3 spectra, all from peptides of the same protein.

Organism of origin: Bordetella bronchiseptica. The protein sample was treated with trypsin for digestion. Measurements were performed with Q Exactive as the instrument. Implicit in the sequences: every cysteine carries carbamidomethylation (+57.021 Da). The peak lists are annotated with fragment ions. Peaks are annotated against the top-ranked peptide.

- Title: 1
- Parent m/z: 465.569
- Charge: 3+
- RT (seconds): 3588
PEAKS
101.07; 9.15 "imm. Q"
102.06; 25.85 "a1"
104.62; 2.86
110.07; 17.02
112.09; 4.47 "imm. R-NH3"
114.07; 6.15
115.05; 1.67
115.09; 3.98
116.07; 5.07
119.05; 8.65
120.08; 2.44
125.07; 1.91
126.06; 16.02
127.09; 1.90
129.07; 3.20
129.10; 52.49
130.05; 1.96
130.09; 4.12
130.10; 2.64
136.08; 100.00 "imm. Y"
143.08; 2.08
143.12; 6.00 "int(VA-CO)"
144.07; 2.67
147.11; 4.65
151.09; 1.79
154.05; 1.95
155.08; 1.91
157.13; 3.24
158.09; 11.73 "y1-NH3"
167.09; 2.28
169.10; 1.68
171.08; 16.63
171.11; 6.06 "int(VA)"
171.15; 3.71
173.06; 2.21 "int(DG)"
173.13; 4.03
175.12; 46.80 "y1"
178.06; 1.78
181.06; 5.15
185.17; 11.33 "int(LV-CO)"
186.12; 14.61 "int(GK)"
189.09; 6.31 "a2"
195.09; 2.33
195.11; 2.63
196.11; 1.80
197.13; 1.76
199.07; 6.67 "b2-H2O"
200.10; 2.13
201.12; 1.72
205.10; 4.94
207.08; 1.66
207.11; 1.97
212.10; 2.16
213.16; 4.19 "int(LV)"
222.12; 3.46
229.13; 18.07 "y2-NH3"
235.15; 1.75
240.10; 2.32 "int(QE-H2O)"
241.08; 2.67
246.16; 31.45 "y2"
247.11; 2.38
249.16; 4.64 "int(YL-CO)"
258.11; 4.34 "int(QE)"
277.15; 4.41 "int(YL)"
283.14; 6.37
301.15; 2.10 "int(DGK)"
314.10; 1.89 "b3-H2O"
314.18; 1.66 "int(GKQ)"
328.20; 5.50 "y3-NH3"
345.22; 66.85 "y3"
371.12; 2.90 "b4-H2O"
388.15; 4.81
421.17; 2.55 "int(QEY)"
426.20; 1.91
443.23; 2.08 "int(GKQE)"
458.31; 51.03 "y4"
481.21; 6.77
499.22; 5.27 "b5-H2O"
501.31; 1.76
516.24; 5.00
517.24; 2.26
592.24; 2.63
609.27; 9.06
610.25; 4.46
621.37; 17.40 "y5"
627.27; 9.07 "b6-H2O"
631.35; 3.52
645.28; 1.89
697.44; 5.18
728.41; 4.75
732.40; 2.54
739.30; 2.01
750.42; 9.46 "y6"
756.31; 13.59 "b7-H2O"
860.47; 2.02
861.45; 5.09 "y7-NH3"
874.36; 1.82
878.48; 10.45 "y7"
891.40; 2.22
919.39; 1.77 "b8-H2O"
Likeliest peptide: ESDGKQEYLVAR - very high

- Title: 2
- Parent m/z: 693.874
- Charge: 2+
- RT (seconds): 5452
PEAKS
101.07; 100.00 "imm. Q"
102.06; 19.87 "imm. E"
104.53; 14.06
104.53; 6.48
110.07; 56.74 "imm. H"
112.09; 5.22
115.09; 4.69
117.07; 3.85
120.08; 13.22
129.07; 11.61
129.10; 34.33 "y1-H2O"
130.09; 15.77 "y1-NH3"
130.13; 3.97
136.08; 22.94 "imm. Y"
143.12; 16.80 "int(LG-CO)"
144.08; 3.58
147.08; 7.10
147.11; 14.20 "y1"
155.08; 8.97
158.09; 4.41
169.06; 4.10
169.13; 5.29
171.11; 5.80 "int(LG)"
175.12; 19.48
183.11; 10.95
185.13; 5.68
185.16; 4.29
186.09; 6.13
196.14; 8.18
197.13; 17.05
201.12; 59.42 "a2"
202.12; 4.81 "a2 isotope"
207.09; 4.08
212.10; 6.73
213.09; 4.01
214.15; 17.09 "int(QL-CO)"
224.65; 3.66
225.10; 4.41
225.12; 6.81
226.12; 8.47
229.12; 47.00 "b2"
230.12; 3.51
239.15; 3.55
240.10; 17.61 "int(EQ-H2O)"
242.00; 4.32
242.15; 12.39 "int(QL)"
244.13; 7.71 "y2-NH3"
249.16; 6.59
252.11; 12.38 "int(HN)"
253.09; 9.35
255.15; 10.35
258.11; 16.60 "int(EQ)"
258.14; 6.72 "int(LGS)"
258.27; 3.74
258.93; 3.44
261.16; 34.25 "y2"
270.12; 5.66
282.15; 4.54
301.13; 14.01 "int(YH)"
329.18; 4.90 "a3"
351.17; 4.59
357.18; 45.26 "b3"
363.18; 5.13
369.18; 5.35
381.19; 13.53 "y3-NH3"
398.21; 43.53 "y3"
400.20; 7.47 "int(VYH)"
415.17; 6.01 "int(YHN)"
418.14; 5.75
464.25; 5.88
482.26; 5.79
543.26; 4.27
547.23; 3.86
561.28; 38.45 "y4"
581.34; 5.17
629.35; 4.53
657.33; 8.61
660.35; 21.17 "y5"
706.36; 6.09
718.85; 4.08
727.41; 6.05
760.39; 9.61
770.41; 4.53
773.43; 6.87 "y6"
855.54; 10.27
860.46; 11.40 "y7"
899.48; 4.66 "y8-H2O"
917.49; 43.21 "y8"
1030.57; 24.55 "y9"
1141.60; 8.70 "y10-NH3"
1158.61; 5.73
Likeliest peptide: VEQLGSIVYHNK - very high

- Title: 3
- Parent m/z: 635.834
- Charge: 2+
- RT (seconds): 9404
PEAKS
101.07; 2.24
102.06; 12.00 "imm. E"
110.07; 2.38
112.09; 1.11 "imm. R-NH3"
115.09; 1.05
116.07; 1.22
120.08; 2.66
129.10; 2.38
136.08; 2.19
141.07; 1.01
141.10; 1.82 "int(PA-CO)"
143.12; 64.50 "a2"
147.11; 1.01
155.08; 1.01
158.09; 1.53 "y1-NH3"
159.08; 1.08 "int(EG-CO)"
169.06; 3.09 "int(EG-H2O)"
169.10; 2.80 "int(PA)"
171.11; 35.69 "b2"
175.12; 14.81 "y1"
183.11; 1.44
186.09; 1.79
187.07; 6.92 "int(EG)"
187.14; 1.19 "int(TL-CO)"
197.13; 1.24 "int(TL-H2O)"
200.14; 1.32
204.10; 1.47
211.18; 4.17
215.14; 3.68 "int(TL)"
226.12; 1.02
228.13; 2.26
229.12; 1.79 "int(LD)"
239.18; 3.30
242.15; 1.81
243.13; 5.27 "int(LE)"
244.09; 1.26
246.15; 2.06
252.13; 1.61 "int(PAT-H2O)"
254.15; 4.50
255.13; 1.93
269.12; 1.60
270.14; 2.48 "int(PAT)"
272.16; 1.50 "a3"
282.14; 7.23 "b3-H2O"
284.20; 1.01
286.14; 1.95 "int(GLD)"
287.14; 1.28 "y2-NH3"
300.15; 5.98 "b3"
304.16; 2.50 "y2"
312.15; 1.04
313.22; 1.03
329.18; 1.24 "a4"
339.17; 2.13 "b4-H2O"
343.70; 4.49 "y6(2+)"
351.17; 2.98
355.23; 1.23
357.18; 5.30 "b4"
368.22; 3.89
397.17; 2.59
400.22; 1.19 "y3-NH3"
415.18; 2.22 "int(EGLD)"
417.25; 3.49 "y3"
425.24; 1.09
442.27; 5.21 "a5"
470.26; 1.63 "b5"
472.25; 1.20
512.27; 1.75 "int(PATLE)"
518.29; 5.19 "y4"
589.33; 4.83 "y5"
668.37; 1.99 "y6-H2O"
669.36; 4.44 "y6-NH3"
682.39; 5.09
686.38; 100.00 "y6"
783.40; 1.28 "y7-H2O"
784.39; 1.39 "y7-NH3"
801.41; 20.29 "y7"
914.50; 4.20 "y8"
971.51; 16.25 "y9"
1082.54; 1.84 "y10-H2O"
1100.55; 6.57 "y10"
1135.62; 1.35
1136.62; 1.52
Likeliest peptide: GLEGLDPATLER - very high

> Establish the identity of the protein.
Glycine--tRNA ligase beta subunit (glyS, A0ABR4RBW3).

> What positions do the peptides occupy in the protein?
GLEGLDPATLER (103-114), ESDGKQEYLVAR (115-126), VEQLGSIVYHNK (361-372).

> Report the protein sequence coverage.
The peptides cover 36 of the 712 residues, i.e. 5%.